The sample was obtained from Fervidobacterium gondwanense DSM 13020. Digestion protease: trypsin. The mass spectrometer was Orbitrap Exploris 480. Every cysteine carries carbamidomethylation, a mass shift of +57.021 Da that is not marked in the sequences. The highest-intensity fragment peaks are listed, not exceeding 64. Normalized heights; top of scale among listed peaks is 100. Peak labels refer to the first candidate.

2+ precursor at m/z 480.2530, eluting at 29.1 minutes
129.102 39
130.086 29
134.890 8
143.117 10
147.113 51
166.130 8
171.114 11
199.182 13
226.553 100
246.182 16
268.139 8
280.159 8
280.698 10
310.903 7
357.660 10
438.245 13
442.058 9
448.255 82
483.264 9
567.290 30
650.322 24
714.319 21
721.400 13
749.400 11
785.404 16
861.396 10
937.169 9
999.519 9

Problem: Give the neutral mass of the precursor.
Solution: Applying (m/z − 1.00728) × 2 yields 958.491 Da.

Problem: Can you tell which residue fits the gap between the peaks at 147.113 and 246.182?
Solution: gap=99.069; residue=valine (V); residue mass=99.068

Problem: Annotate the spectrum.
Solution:
- 129.102: y1-H2O
- 130.086: y1-NH3
- 147.113: y1
- 246.182: y2
- 268.139: b2
- 357.660: b6²⁺
- 438.245: b4
- 448.255: p-CH4SO²⁺
- 567.290: b5
- 650.322: b6-CH4SO
- 714.319: b6

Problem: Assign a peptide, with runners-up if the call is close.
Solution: (pyro)-QRVAEM(ox)VK
Match probability: 99%

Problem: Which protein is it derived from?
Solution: Peptide/nickel transport system substrate-binding protein (SAMN02745226_00706, A0A1M7SBG3), residues 455 to 462.

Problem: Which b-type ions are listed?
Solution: b2, b4, b5 and b6.